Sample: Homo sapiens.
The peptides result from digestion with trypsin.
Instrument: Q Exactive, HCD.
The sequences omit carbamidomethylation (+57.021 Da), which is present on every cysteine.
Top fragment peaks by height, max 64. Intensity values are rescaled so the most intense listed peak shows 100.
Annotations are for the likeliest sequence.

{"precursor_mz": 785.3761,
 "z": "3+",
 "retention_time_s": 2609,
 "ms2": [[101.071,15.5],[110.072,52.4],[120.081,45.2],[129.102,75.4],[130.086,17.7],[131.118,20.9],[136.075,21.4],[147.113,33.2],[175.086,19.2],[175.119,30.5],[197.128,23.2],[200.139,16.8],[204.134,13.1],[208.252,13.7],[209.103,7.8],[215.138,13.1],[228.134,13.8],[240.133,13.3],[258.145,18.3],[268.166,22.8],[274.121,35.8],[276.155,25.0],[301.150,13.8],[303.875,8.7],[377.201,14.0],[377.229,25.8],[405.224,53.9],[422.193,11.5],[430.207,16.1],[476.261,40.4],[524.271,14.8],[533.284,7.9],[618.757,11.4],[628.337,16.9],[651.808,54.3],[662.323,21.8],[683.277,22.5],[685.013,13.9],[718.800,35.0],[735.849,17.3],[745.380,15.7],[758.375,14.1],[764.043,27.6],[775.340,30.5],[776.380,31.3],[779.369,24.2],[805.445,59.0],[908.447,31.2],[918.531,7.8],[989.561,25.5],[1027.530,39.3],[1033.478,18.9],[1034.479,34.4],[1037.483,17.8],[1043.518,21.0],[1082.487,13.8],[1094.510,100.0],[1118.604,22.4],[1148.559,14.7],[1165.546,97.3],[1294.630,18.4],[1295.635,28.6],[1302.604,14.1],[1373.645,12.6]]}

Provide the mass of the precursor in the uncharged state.
2353.106 Da, where the mass equals 3 times (m/z − 1.00728).

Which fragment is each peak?
y1 +K (147.113), y2 +Q(+0.98) (276.155), y3 +T (377.201), y4 +F (524.271), y7 +PLA (805.445), y8 +L (918.531), y9 +A (989.561), y10 +E (1118.604), y11^2 +H (628.337), b3 +KGD (301.150), b11^2 (618.757), b12^2 +E (683.277), b13^2 +A (718.800), b14^2 +L (775.340), y1-H2O (129.102), y1-NH3 (130.086), y2-H2O (258.145), precursor-CH4SO^3 (764.043), precursor-H2O^3 (779.369), immonium H (110.072), immonium F (120.081)

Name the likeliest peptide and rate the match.
KGDTFSCM(+15.99)VGHEALPLAFTQ(+0.98)K
Match confidence: confident, 99%
Competing matches: -

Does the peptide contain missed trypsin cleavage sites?
It contains 1, located after K1.

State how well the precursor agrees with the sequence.
Theoretical m/z 785.3767; mass error -0.8 ppm.

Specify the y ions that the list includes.
y1, y2, y3, y4, y7, y8, y9, y10 and y11.